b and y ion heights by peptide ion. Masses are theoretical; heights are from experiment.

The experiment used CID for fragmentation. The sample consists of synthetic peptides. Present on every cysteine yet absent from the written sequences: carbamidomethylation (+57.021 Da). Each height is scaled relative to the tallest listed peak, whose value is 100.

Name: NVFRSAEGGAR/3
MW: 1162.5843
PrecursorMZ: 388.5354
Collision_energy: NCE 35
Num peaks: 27
152.0924 1 y3²⁺
175.1190 1 y1
180.6031 1 y4²⁺
214.1186 9 b2
245.1244 1 y5²⁺
246.1561 1 y2
259.1477 1 b4²⁺
280.6430 1 y6²⁺
302.6637 1 b5²⁺
303.1775 1 y3
324.1590 1 y7²⁺
338.1823 2 b6²⁺
360.1990 4 y4
361.1870 1 b3
402.2096 1 y8²⁺
402.7036 3 b7²⁺
431.2143 1 b8²⁺
475.7438 100 y9²⁺
489.2416 3 y5
517.2881 1 b4
525.2780 2 y10²⁺
560.2787 1 y6
604.3202 1 b5
647.3107 1 y7
675.3573 1 b6
804.3999 1 b7
861.4213 1 b8

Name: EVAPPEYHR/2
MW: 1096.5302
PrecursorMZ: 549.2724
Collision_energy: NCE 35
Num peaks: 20
175.1190 2 y1
229.1183 3 b2
300.1554 3 b3
312.1779 2 y2
351.1719 3 y5²⁺
397.2082 1 b4
399.6983 100 y6²⁺
435.2169 37 y7²⁺
462.2165 1 b8²⁺
475.2412 3 y3
484.7511 3 y8²⁺
494.2609 1 b5
604.2838 1 y4
623.3035 1 b6
701.3365 8 y5
786.3668 1 b7
798.3893 22 y6
869.4265 7 y7
923.4258 1 b8
968.4948 1 y8

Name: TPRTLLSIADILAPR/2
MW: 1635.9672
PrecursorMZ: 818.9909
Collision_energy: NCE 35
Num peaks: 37
272.1717 3 y2
343.2088 3 y3
355.2088 1 b3
378.2242 1 y7²⁺
385.2320 1 b7²⁺
434.7662 1 y8²⁺
441.7740 1 b8²⁺
456.2565 3 b4
456.2929 3 y4
477.2926 1 b9²⁺
478.2822 1 y9²⁺
534.8060 2 b10²⁺
534.8242 2 y10²⁺
569.3406 100 b5
569.3770 100 y5
591.3481 1 b11²⁺
591.3663 1 y11²⁺
641.8901 1 y12²⁺
682.4246 2 b6
683.4086 6 b13²⁺
684.4039 7 y6
719.9407 19 y13²⁺
755.4410 5 y7
768.4670 6 y14²⁺
769.4567 6 b7
868.5251 3 y8
882.5407 2 b8
953.5778 2 b9
955.5571 9 y9
1068.6047 77 b10
1068.6411 77 y10
1181.6888 6 b11
1181.7252 6 y11
1282.7729 10 y12
1294.7729 4 b12
1365.8101 7 b13
1462.8628 1 b14

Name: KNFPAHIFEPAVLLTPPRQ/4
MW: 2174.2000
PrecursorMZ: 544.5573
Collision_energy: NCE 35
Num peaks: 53
152.0924 1 y2²⁺
200.6188 1 y3²⁺
232.4590 1 b6³⁺
243.1452 1 b2
244.1368 1 b4²⁺
249.1452 12 y4²⁺
270.1537 1 b7³⁺
299.6690 1 y5²⁺
303.1775 1 y2
319.1765 1 b8³⁺
348.1848 13 b6²⁺
356.2110 3 y6²⁺
362.1907 1 b9³⁺
390.2136 1 b3
394.5416 1 b10³⁺
400.2303 7 y3
404.7269 9 b7²⁺
412.7531 2 y7²⁺
418.2206 1 b11³⁺
462.2873 1 y8²⁺
478.2610 2 b8²⁺
487.2664 1 b4
488.9381 21 b13³⁺
497.2831 89 y4
526.6328 40 b14³⁺
539.9752 1 y14³⁺
558.3035 2 b5
591.3087 1 b10²⁺
596.0052 1 y16³⁺
598.3307 52 y5
626.8273 19 b11²⁺
645.0280 1 y17³⁺
676.3615 100 b12²⁺
683.0423 2 y18³⁺
684.3877 1 y12²⁺
695.3624 6 b6
711.4148 9 y6
732.9036 77 b13²⁺
789.4456 40 b14²⁺
808.4464 1 b7
809.4592 1 y14²⁺
824.4988 1 y7
839.9694 13 b15²⁺
888.4958 1 b16²⁺
893.5042 1 y16²⁺
923.5673 1 y8
955.5148 1 b8
1015.0728 1 b18²⁺
1084.5575 1 b9
1091.6571 1 y10
1181.6102 1 b10
1252.6473 1 b11
1351.7157 1 b12

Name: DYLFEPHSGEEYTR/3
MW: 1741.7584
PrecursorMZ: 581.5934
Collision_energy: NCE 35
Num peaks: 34
175.1190 1 y1
220.1186 1 y3²⁺
276.1666 1 y2
279.0975 29 b2
349.1612 1 y5²⁺
377.6719 1 y6²⁺
392.1816 17 b3
421.1880 1 y7²⁺
439.2299 1 y3
489.7174 5 y8²⁺
495.2218 2 b8²⁺
523.7325 4 b9²⁺
568.2725 4 y4
588.2538 2 b10²⁺
602.7651 13 y10²⁺
652.7751 2 b11²⁺
668.2926 6 b5
676.2993 98 y11²⁺
697.3151 2 y5
732.8413 100 y12²⁺
754.3366 1 y6
765.3454 1 b6
784.8306 1 b13²⁺
814.3730 1 y13²⁺
841.3687 1 y7
902.4043 1 b7
978.4276 1 y8
989.4363 1 b8
1046.4578 1 b9
1075.4803 1 y9
1175.5004 1 b10
1204.5229 1 y10
1304.5430 1 b11
1351.5913 1 y11